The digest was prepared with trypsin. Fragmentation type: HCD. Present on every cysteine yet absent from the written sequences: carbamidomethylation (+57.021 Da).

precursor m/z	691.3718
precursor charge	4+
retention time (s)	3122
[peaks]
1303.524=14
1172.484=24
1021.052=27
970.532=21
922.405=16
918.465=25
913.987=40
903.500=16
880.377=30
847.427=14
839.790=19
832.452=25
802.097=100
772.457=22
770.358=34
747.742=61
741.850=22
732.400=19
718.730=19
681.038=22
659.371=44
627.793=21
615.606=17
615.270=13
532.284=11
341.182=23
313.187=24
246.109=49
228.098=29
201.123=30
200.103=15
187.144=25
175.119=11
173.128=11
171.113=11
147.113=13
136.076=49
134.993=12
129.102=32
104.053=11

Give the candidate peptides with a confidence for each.
1. SGTLYSLTLYGLRGPHKADSIQGTAR (prob. 0.99)

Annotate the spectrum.
immonium Y (136.076); int GL (171.113); int SL-CO (173.128); y1 (175.119); int SL (201.123); b3-H2O (228.098); b3 (246.109); b4-H2O (341.182); y5 (532.284); y19^3 (681.038); y20^3 (718.730); y7 (732.400); y21^3 (747.742); y22^3 (802.097); y16^2 (832.452); y8 (847.427); y17^2 (913.987); y9 (918.465); y18^2 (970.532); y19^2 (1021.052)

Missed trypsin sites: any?
missed=2; after R13 and K17.

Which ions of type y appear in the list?
y1, y5, y7, y8, y9, y16, y17, y18, y19, y20, y21 and y22.

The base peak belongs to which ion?
The annotation at m/z 802.097 is y22^3, which stands for the last 22 residues (YSLTLYGLRGPHKADSIQGTAR), charge 3+.